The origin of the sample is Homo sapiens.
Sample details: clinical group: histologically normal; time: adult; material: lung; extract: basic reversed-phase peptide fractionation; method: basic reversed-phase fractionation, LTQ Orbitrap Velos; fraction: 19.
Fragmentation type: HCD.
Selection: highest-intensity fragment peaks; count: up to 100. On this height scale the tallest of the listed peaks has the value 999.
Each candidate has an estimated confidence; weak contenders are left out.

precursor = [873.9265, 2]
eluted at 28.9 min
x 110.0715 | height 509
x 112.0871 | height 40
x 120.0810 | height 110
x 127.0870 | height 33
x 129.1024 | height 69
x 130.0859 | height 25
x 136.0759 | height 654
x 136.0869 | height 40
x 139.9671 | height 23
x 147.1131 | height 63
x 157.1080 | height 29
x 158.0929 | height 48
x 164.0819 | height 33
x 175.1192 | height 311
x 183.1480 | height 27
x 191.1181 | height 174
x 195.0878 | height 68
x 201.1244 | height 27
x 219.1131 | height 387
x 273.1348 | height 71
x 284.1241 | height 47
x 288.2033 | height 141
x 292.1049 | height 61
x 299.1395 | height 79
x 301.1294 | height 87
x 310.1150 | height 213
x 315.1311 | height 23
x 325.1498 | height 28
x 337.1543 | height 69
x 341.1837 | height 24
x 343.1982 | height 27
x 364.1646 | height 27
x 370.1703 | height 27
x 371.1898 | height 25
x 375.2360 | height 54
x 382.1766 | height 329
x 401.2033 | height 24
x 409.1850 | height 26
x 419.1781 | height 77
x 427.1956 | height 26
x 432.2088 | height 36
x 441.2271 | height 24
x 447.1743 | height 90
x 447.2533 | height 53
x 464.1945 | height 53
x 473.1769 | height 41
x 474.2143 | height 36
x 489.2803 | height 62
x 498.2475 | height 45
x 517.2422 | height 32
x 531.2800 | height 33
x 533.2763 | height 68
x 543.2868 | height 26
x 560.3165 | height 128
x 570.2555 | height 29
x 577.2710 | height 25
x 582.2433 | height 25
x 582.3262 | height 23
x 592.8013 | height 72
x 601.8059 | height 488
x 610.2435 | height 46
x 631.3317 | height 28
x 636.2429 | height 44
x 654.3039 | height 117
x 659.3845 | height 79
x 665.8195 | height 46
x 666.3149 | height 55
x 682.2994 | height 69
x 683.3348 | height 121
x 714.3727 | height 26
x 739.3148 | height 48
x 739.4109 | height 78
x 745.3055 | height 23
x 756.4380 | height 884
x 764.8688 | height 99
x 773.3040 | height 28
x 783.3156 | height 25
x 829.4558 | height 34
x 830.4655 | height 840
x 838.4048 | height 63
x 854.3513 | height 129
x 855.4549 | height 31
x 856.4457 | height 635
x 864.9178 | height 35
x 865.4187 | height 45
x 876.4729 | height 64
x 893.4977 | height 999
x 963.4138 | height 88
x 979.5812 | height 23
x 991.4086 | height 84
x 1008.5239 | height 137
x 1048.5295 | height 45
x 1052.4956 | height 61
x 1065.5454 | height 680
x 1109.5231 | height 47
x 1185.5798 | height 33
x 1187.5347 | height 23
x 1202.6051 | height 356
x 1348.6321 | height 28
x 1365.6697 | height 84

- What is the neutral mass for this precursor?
  The value is 1745.838 Da, the product of (m/z − 1.00728) and 2.

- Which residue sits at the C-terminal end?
  The residue is arginine (R).

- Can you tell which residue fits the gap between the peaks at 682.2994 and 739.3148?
  The spacing comes out at 57.0154. That corresponds to glycine (G), residue mass 57.0215.

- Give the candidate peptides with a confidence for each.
  AFYYHGDHPVANSLR
Conf.: 99%

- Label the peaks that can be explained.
  893.4977 (y8), 756.4380 (y7), 1065.5454 (y10), 136.0759 (Imm-Y), 110.0715 (Imm-H), 601.8059 (y11^2), 219.1131 (b2), 1202.6051 (y11), 382.1766 (b3), 175.1192 (y1), 310.1150 (HGD internal), 191.1181 (a2), 288.2033 (y2), 1008.5239 (y9), 854.3513 (b7), 560.3165 (y5), 683.3348 (y12^2), 654.3039 (a5), 120.0810 (Imm-F), 764.8688 (y13^2), 447.1743 (HGDH internal), 963.4138 (a8), 301.1294 (YH internal), 1365.6697 (y12), 991.4086 (b8), 659.3845 (y6), 739.4109 (y7-NH3), 592.8013 (y11-H2O^2), 273.1348 (YH-CO internal), 682.2994 (b5), 533.2763 (y10^2), 195.0878 (HG internal), 876.4729 (y8-NH3), 838.4048 (y14^2), 489.2803 (y4), 375.2360 (y3), 447.2533 (y8^2), 464.1945 (YYH internal), 739.3148 (b6), 158.0929 (y1-NH3), 865.4187 (precursor-H2O^2 iso1), 473.1769 (YHGD internal), 112.0871 (Imm-R-NH3), 864.9178 (precursor-H2O^2), 1185.5798 (y11-NH3), 157.1080 (y1-H2O), 1348.6321 (y12-NH3), 201.1244 (SL internal), 364.1646 (b3-H2O), 543.2868 (y5-NH3), 1187.5347 (b10), 582.3262 (PVANSL internal)

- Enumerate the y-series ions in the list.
  y1, y2, y3, y4, y5, y6, y7, y8, y9, y10, y11, y12, y13 and y14.

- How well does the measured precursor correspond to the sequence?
  Calculated m/z: 873.9210; error: +6.3 ppm.

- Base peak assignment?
  It is y8 at m/z 893.4977: the last 8 residues (HPVANSLR), charge 1+.

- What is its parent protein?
  Complement C4-A (C4A, P0C0L4), residues 545 to 559 (other genes whose proteins hold it: 1).